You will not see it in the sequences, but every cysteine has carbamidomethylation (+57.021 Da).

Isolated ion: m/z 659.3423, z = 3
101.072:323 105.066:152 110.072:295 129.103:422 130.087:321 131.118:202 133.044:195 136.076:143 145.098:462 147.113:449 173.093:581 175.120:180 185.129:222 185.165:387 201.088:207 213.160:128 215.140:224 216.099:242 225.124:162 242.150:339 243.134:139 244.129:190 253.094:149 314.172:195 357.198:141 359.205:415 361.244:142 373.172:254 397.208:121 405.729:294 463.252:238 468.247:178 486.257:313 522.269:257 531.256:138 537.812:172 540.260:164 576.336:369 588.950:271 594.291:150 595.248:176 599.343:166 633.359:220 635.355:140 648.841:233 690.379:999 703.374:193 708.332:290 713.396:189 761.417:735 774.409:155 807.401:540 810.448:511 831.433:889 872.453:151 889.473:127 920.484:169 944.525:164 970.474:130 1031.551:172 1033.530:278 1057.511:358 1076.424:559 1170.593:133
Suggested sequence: TAAELLQSQGSQAGGSQTLK isolated at M+1 (fairly high)
Modified residues: none
Molecular formula: C81H139N25O32
Calculated mass: 1974.0018 Da
Share of listed intensity explained: 39%
Cleavages seen: 13 of 19
Protein match: Septin-6 (SEPTIN6, Q14141)
Location: 401-420
Taxon: Homo sapiens
Measured neutral mass: 1975.005 Da (M+1 peak)
Annotated peaks:
101.07,imm Q
129.10,y1-H2O
130.09,y1-NH3
145.10,a2
147.11,y1
173.09,b2
244.13,b3
314.17,internal AEL
361.24,y3
373.17,b4
468.25,b5-H2O
486.26,b5
576.34,y5
599.34,b6
633.36,y6
690.38,y7
761.42,y8
872.45,y9-NH3
889.47,y9
1033.53,y11

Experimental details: Sampled organism(s): Homo sapiens. The digest was prepared with trypsin. The technique used to fragment the peptides was HCD.